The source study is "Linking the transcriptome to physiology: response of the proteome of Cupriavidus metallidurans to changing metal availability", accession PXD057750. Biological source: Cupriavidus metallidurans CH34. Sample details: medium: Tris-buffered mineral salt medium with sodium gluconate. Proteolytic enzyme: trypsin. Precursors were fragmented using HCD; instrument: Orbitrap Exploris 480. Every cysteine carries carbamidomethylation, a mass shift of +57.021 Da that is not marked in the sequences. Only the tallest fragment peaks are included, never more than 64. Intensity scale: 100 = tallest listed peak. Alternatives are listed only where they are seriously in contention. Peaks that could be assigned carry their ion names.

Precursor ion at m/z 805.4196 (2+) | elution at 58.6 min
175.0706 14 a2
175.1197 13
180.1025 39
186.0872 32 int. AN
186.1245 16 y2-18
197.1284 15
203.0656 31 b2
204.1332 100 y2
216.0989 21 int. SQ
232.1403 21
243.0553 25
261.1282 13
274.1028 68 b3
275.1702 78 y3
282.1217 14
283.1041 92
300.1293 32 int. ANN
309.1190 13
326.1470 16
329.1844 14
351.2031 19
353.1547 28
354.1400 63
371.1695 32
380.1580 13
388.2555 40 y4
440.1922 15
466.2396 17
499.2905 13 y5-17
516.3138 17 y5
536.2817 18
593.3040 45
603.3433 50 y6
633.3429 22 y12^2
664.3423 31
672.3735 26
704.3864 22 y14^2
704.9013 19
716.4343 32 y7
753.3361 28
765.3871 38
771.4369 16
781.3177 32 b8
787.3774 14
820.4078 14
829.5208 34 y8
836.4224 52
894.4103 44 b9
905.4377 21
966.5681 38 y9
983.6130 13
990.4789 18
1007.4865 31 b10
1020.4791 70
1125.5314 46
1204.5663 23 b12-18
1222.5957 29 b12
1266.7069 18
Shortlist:
#1 SDAANNAHLISQLAGK (confidence 99%)
Molecular formula: C67H112N22O24
Precursor error: +1.7 ppm
Bonds covered: 11 of 15
Organism: Cupriavidus metallidurans
Order not fixed by the main ion series: S1-D2, N5-A7, G15-K16